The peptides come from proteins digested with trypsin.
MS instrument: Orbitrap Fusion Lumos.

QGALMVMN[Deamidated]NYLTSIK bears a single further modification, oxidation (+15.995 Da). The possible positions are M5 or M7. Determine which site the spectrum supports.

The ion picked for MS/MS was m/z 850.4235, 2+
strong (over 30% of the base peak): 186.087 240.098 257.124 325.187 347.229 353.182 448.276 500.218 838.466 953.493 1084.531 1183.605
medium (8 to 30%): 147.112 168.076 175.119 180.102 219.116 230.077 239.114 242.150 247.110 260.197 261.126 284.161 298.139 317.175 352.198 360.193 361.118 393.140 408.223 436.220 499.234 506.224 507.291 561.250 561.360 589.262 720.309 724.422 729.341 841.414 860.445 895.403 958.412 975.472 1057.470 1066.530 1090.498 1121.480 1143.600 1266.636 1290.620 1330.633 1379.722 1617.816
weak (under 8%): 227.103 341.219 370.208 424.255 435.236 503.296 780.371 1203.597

Looking at y9 at 1084.531 and y10 at 1183.605, the match is with M5, not with M7. The modification lies on M5, hence QGALM[Oxidation]VMN[Deamidated]NYLTSIK.

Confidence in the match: probable
Assignments: 147.11: y1; 260.20: y2; 347.23: y3; 448.28: y4; 561.36: y5; 724.42: y6; 838.47: y7; 953.49: y8; 1084.53: y9; 1183.61: y10; 1330.63: y11; 186.09: b2; 257.12: b3; 370.21: b4; 1066.53: y9-H2O; 1266.64: y11-CH4SO; 1379.72: y12-CH4SO; 168.08: b2-H2O; 239.11: b3-H2O; 240.10: b3-NH3; 352.20: b4-H2O; 353.18: b4-NH3; 499.23: b5-H2O; 500.22: b5-NH3; 729.34: b7-H2O; 958.41: b9-H2O; 1121.48: b10-H2O; 841.41: parent-H2O^2; 219.12: internal M[Oxidation]V-CO; 230.08: internal N[Deamidated]N; 242.15: internal GAL; 247.11: internal M[Oxidation]V; 261.13: internal LM[Oxidation]; 360.19: internal LM[Oxidation]V; 361.12: internal MN[Deamidated]N; 393.14: internal N[Deamidated]NY; 506.22: internal N[Deamidated]NYL